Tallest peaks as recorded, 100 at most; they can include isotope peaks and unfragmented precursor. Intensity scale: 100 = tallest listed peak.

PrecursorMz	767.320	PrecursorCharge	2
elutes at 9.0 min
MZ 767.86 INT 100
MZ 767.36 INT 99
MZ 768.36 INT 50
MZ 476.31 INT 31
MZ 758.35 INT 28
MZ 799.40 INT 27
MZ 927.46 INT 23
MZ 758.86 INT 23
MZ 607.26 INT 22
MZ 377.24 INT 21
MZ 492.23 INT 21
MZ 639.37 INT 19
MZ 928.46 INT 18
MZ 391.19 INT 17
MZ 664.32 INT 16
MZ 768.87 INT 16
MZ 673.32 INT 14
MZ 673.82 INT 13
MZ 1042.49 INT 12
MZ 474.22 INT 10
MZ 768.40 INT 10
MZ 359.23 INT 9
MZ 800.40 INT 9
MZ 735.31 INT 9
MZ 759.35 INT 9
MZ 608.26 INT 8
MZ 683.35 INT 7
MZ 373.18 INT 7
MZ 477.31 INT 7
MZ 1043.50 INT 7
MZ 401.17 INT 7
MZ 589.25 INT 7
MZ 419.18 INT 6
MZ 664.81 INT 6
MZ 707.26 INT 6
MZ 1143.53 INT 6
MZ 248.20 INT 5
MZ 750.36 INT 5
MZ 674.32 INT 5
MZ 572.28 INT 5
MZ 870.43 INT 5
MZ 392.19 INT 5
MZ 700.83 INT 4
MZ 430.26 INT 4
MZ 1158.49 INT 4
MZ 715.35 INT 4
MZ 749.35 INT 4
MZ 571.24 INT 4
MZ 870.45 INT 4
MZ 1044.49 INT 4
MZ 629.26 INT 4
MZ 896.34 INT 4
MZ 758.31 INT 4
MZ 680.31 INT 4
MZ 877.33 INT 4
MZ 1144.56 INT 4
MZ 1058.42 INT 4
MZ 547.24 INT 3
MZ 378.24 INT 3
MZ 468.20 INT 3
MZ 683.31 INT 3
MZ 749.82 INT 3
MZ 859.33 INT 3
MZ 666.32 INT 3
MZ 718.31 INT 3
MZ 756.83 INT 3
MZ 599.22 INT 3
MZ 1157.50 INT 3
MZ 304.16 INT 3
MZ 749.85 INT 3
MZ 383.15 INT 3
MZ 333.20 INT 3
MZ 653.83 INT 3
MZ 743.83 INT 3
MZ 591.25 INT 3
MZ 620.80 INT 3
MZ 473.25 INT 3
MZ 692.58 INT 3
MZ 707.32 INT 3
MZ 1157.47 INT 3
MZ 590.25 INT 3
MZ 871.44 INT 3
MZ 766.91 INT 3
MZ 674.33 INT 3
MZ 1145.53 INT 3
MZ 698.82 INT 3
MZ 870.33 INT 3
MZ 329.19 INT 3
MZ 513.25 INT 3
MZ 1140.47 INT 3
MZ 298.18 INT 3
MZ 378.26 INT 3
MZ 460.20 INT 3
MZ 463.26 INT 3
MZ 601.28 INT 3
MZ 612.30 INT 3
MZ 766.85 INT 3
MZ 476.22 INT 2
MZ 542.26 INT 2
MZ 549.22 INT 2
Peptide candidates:
  STSDTDGAC(cam)YVETK - 99%
PTMs: carbamidomethylation on C9
Monoisotopic mass: 1532.6301 Da
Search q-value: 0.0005
Taxon: Saccharomyces cerevisiae
Neutral mass: 1532.625 Da
Cleavage: one end was not made by the enzyme
Annotation:
  476.31 y4
  758.35 prec-H2O^2
  799.40 y6
  927.46 y8
  607.26 b6
  377.24 y3
  492.23 b5
  639.37 y5
  391.19 b4
  664.32 b7
  673.32 y12^2
  1042.49 y9
  474.22 b5-H2O
  800.40 y6 M+1
  735.31 b8
  608.26 b6 M+1
  373.18 b4-H2O
  477.31 y4 M+1
  1043.50 y9 M+1
  589.25 b6-H2O
  1143.53 y10
  572.28 y10^2
  870.43 y7
  392.19 b4 M+1
  877.33 b9-H2O
  1144.56 y10 M+1
  1058.42 b10
  378.24 y3 M+1
  1157.50 b11

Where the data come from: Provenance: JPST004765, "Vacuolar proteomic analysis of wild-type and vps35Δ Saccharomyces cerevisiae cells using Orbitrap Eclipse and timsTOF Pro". The analysed material came from Saccharomyces cerevisiae. The sample: strain: BY4741; material: isolated vacuoles; genotype: vps35 deletion; time: stationary phase. Proteolysis was carried out with trypsin. Fragments were measured at unit resolution, so match them within 0.5 m/z.